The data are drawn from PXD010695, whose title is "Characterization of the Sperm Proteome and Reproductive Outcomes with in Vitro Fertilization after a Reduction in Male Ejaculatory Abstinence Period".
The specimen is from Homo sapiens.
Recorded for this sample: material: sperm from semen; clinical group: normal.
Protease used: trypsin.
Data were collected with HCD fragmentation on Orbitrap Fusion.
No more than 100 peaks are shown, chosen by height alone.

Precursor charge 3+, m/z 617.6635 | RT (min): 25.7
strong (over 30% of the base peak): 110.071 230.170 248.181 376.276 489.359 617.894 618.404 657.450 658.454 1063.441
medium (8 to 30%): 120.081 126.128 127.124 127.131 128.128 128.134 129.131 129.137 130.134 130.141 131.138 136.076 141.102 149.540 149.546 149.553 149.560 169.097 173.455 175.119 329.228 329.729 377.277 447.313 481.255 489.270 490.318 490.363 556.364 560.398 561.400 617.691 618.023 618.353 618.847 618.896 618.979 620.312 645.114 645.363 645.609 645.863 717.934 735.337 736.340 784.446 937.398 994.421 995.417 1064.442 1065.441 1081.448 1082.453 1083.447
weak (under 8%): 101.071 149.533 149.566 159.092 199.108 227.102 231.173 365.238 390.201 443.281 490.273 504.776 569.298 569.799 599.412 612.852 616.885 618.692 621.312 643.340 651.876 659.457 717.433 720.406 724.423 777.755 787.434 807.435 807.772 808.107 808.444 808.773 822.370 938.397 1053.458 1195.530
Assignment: (tmt)-C(cam)VMDSDGSIPALK(tmt) (confidence 0.99)
Formula: C73[13C]8H137N17[15N]2O25S2
Theoretical neutral mass: 1849.9684 Da
Precursor error: +0.2 ppm
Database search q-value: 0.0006
Source protein: Disintegrin and metalloproteinase domain-containing protein 7 (ADAM7, Q9H2U9)
Location: 357-369
Organism: Homo sapiens
Stretches of unproven order: none
Fragment matches: 376.28 is y1 | 489.36 is y2 | 560.40 is y3 | 657.45 is y4 | 329.23 is y4++ | 390.20 is b1 | 489.27 is b2 | 620.31 is b3 | 735.34 is b4 | 822.37 is b5 | 937.40 is b6 | 994.42 is b7 | 1081.45 is b8 | 1063.44 is b8-H2O | 1053.46 is a8 | 230.17 is whole tag | 126.13 is reporter | 127.12 is reporter | 127.13 is reporter | 128.13 is reporter | 128.13 is reporter | 129.13 is reporter | 129.14 is reporter | 130.13 is reporter | 130.14 is reporter | 131.14 is reporter | 231.17 is whole tag iso1 | 329.73 is y4++ iso1 | 377.28 is y1 iso1 | 490.27 is b2 iso1 | 490.36 is y2 iso1 | 561.40 is y3 iso1 | 621.31 is b3 iso1 | 658.45 is y4 iso1 | 659.46 is y4 iso2 | 736.34 is b4 iso1 | 938.40 is b6 iso1 | 995.42 is b7 iso1 | 1064.44 is b8-H2O iso1 | 1065.44 is b8-H2O iso2 | 1082.45 is b8 iso1